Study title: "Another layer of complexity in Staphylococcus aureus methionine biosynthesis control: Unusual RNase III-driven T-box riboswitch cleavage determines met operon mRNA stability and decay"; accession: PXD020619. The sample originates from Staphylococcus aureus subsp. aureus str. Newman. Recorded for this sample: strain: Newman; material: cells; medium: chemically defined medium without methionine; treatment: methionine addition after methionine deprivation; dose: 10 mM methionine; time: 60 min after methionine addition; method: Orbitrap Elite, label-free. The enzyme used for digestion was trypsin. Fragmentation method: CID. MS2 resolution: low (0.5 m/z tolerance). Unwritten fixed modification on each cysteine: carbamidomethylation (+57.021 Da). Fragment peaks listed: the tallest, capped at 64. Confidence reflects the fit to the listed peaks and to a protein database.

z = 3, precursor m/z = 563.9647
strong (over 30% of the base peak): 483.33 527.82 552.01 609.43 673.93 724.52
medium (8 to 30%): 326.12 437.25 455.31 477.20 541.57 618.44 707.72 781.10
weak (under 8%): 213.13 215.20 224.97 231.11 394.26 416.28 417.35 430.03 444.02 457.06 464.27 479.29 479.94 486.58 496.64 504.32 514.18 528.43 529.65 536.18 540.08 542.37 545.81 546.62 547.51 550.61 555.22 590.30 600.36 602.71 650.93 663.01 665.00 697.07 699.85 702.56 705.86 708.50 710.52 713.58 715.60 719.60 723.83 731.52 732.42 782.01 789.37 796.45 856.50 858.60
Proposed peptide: EITEYPANLDQLKR
Est. probability: 0.99
Mods: none | Molecular formula: C74H120N20O25 | Theoretical neutral mass: 1688.8733 Da | Error: -0.6 ppm | Cleavages seen: 6 of 13 | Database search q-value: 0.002 | Protein's organism: Staphylococcus aureus
Assigned peaks: {"y(8)^2+": 479.29, "y(9)^2+": 527.82, "y(10)^2+": 609.43, "y(11)^2+": 673.93, "y(12)^2+": 724.52, "y(12)^3+": 483.33, "y(13)^2+": 781.10, "b(3)-18": 326.12, "b(4)-18": 455.31, "b(5)-18": 618.44, "a(2)": 215.20}